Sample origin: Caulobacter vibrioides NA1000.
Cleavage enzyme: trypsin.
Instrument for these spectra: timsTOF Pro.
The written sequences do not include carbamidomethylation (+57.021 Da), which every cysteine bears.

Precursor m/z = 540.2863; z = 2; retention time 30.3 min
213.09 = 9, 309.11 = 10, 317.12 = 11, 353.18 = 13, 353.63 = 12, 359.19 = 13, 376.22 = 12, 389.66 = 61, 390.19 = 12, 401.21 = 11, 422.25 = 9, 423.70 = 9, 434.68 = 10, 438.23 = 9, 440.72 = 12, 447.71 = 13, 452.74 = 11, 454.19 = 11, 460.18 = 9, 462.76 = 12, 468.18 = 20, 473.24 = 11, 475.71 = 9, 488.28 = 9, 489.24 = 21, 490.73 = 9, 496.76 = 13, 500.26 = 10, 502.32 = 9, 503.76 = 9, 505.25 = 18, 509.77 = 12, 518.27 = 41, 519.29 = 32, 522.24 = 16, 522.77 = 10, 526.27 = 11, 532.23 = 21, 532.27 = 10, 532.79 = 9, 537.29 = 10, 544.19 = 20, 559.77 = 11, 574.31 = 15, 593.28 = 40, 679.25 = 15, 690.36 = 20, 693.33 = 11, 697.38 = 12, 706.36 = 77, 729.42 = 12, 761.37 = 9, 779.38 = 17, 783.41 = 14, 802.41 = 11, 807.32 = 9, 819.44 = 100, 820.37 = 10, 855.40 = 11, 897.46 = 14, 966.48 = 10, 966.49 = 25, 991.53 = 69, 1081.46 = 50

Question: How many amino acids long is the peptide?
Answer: A total of 9 residues.

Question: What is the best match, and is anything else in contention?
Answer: LM[Oxidation]LLSETEK
Posterior probability: 0.99
Could also be: none

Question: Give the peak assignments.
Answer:
593.28,y5
706.36,y6
819.44,y7
966.48,y8
359.19,y3-H2O
802.41,y7-NH3

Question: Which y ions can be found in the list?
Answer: y5, y6, y7 and y8.

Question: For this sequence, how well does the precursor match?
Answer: Compared with the calculated m/z (540.2863), the error amounts to 0.0 ppm.

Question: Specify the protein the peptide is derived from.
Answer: L-threonine dehydratase catabolic TdcB (CCNA_03750, A0A0H3CE74), residues 60 to 68.